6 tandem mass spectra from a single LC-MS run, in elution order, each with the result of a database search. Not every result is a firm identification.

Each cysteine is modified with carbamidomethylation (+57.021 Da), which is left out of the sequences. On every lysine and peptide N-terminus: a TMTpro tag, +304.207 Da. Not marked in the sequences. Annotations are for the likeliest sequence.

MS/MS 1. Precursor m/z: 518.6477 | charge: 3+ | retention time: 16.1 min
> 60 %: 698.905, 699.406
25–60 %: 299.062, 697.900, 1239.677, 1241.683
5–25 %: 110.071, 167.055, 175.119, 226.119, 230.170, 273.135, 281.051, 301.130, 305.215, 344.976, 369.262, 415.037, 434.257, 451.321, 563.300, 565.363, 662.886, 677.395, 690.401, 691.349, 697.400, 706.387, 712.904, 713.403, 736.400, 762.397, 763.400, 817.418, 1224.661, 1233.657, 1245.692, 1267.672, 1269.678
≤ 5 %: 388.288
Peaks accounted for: 175.119 = y1 | 305.215 = intact tag | 369.262 = b1^2 | 690.401 = b7^2 | 817.418 = y7
Interpretation: KLNQGTER - 0.90
PTMs: only the fixed ones
Intensity explained: 9%
Cleavages seen: 2 of 7
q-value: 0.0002

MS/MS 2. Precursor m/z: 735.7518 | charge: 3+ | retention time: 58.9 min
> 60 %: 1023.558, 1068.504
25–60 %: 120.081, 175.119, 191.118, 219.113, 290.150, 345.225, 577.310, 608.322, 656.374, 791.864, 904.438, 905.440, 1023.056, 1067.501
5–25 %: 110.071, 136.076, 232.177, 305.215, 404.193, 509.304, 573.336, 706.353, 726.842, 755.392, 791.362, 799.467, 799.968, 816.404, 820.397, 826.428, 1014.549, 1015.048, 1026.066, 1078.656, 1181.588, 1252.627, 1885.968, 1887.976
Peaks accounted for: 120.081 = imm(F) | 175.119 = y1 | 305.215 = intact tag | 345.225 = y3 | 608.322 = b3 | 755.392 = b4 | 799.467 = y12^2 | 799.968 = y12^2 M+1 | 826.428 = b5 | 1078.656 = y7
Interpretation: STDFATSLSVKDAVR - 0.90
PTMs: only the fixed ones
Intensity explained: 21%
Cleavages seen: 6 of 14
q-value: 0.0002

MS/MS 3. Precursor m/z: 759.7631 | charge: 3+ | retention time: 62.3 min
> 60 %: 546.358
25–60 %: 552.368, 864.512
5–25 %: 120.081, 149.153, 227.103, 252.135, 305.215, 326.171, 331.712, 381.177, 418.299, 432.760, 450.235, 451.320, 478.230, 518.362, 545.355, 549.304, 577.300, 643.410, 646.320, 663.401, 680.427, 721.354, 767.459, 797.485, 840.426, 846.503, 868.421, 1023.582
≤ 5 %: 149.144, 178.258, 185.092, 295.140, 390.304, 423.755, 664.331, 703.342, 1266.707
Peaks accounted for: 120.081 = imm(F) | 185.092 = int(PS) | 227.103 = int(PE) | 252.135 = int(PPG) | 305.215 = intact tag | 326.171 = int(PEV) | 331.712 = y3-H2O^2 | 381.177 = int(PGPE) | 390.304 = a1 | 418.299 = b1 | 423.755 = y5-H2O^2 | 432.760 = y5^2 | 451.320 = y1 | 478.230 = int(PPGPE) | 518.362 = a2 | 546.358 = b2 | 552.368 = y2 | 577.300 = int(PPGPEV) | 643.410 = b3 | 663.401 = y3-NH3 | 680.427 = y3 | 767.459 = y4 | 797.485 = b5 | 846.503 = y5-H2O | 864.512 = y5 | 1023.582 = b7 | 1266.707 = b10
Interpretation: LQPPGPEVSGFPSQTK - 0.99
PTMs: only the fixed ones
Intensity explained: 84%
Cleavages seen: 11 of 15
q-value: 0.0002

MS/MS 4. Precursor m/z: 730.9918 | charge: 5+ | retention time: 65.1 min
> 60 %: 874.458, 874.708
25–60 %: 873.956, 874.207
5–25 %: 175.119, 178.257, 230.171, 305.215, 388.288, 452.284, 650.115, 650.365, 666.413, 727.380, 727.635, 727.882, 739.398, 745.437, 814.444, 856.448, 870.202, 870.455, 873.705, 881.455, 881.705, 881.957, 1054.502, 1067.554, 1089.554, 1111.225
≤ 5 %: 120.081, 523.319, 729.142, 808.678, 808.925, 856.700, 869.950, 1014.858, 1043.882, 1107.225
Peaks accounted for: 120.081 = imm(F) | 175.119 = y1 | 305.215 = intact tag | 452.284 = b1 | 523.319 = b2 | 666.413 = y9^2 | 739.398 = b4 | 745.437 = y6 | 881.957 = y12-H2O^2 | 1054.502 = b7
Interpretation: FASEAEDKVREECCPGKPLNVFR - 0.90
PTMs: only the fixed ones
Intensity explained: 15%
Cleavages seen: 7 of 22
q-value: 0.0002

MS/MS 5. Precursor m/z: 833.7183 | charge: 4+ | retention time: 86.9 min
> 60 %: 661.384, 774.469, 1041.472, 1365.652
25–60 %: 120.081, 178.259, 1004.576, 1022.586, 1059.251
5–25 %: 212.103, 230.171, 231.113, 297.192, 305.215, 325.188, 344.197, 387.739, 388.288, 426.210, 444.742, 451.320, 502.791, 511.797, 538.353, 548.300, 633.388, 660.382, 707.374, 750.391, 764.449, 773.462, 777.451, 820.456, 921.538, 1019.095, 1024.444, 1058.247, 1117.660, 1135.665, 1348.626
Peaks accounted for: 120.081 = imm(F) | 305.215 = intact tag | 451.320 = y1 | 511.797 = y6-H2O^2 | 538.353 = y2 | 764.449 = y4 | 1022.586 = y6-H2O
Interpretation: QVDGTTFQSIYSLDKLYPESK - 0.60; else anything else - 0.40

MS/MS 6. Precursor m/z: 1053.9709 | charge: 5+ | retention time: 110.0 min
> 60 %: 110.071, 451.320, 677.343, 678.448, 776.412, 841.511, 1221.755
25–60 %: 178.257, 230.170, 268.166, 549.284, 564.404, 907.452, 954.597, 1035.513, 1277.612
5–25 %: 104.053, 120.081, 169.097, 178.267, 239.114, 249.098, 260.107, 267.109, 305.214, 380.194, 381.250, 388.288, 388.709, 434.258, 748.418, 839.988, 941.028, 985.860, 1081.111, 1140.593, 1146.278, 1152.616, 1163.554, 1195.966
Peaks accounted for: 104.053 = imm(M) | 110.071 = imm(H) | 120.081 = imm(F) | 169.097 = int(PA) | 239.114 = int(HE-CO) | 249.098 = int(HE-H2O) | 260.107 = int(MQ) | 267.109 = int(HE) | 268.166 = int(PAV) | 305.214 = intact tag | 380.194 = int(LHE) | 381.250 = int(PAVL) | 434.258 = b1 | 451.320 = y1 | 549.284 = b2 | 564.404 = y2 | 677.343 = b3 | 678.448 = y3 | 748.418 = a4 | 776.412 = b4 | 841.511 = y4 | 907.452 = b5 | 954.597 = y5 | 985.860 = b17^3 | 1035.513 = b6 | 1221.755 = y8 | 1277.612 = b8
Interpretation: EDQVMQQNPPKFDKIEDM(ox)AMLTFLHEPAVLYNLK - 0.45; else EDQVMQQNPPKFDKIEDMAM(ox)LTFLHEPAVLYNLK - 0.45

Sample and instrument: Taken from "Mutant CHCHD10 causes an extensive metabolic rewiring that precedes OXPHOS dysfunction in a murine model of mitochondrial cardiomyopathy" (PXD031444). Material from Mus musculus was analysed. Recorded for this sample: material: heart. The peptides come from proteins digested with trypsin. Acquired on Orbitrap Fusion Lumos with HCD.